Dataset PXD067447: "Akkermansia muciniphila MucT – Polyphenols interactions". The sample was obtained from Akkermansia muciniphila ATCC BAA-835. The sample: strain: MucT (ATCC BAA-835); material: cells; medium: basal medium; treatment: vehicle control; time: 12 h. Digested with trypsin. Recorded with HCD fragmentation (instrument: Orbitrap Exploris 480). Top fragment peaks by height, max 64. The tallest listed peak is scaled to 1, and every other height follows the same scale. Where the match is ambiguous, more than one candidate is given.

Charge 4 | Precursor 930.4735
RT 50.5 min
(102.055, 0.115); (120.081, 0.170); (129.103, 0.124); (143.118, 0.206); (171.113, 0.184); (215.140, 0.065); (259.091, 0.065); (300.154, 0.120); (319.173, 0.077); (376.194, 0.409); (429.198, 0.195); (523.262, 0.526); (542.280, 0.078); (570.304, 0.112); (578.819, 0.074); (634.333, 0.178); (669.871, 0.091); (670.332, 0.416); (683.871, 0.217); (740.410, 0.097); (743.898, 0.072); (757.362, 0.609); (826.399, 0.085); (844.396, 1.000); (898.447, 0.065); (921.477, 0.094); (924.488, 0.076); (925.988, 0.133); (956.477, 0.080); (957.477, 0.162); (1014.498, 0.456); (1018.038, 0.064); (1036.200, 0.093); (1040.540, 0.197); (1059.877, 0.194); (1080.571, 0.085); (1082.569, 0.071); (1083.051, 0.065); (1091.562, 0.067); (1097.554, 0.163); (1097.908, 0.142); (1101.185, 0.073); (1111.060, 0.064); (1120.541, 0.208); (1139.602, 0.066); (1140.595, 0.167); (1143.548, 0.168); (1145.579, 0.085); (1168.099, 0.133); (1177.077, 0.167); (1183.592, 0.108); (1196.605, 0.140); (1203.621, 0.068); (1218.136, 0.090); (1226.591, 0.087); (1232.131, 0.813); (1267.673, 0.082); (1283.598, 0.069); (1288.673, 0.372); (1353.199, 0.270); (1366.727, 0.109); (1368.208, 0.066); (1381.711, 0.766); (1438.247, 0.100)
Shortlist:
1. GLEEIAELQRQVIAEEDRPSAGALEGLSSFFGSGR - 99%
Modified residues: none | Mass error: +1.4 ppm | Cleavages seen: 23 of 34 | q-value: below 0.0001 | Species: Akkermansia muciniphila
Fragment assignments:
844.396,y8
1232.131,b23^2
1381.711,b26^2
757.362,y7
523.262,y5
1014.498,y10
670.332,y6
376.194,y4
1288.673,b24^2
1353.199,b25^2
683.871,b12^2
1120.541,y22^2
143.118,a2
1040.540,b18^2
429.198,b4
1059.877,y30^3
171.113,b2
634.333,b11^2
120.081,immonium F
1143.548,y11
1177.077,y23^2
1140.595,y32^3
1097.554,y31^3
957.477,y9
1196.605,b22^2
925.988,precursor-18^4
1168.099,b21^2
300.154,b3
102.055,immonium E
570.304,b10^2
1366.727,b12
1183.592,y33^3
1438.247,b27^2
740.410,b13^2
921.477,b26^3
1036.200,y29^3
1226.591,y24^2
826.399,y8-18
1080.571,b19-17^2
1267.673,b11
542.280,b5
319.173,y3
1139.602,b10
898.447,y18^2
259.091,internal EE